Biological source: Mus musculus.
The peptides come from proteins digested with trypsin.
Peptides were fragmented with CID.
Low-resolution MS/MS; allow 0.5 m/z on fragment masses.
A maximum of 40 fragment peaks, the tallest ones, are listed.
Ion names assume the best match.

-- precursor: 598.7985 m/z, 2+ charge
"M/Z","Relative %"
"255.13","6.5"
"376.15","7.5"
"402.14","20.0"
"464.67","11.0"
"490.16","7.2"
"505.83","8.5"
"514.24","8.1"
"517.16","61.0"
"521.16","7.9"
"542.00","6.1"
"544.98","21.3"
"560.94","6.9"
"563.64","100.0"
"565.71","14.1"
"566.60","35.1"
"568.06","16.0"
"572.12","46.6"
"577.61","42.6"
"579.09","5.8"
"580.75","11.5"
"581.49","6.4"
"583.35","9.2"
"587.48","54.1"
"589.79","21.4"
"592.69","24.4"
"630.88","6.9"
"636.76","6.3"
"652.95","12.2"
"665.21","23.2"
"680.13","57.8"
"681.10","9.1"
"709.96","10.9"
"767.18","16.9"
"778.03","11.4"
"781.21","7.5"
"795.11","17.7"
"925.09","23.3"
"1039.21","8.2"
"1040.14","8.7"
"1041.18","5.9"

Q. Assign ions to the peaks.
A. y6 at 680.13, y7 at 795.11, b2 at 402.14, b3 at 517.16, b5 at 630.88, b6 at 778.03, b7 at 925.09, y2-NH3 at 255.13, parent-H2O^2+ at 589.79, y6 13C at 681.10

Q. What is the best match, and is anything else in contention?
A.
1) [+229.1629]-GDDGGFFPR (secure)

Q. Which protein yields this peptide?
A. Transmembrane 9 superfamily member 1 (Tm9sf1, Q9DBU0), residues 222 to 230.

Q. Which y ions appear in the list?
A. y6 and y7.

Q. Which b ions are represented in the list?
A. b2, b3, b5, b6 and b7.

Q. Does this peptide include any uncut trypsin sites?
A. Zero.